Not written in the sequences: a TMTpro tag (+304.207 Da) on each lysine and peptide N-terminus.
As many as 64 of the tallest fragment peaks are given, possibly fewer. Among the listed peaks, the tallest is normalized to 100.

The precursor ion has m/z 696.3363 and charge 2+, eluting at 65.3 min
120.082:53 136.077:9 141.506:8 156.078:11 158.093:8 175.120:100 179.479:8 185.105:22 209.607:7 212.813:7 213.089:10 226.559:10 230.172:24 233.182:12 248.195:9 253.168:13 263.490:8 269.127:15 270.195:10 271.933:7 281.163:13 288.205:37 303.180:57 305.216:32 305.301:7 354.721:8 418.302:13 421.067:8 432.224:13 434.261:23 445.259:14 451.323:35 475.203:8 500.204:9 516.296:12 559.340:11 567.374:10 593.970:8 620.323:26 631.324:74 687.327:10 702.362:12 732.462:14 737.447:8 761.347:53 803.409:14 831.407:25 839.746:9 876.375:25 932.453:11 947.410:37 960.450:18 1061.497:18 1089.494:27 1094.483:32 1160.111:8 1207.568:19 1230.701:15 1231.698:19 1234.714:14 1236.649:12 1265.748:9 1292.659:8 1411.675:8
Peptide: EHMEEEQR
Conf.: high
Molecular formula: C50[13C]7H91N15[15N]2O21S; Bonds covered: 6 of 7; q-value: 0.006; Protein match: N-acetylglucosamine-1-phosphotransferase subunits alpha/beta (Gnptab, Q69ZN6); Location: 98-105
Peaks accounted for: y1-NH3 (158.093), y1 (175.120), y2 (303.180), whole tag (305.216), y3 (432.224), b1 (434.261), parent-H2O(2+) (687.327), b3 (702.362), a4 (803.409), b4 (831.407), a5 (932.453), b5 (960.450), a6 (1061.497), b6 (1089.494)

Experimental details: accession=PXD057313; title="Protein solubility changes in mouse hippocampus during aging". Species: Mus musculus. The proteins underwent trypsin digestion. Which instrument and fragmentation? Orbitrap Exploris 480 and HCD.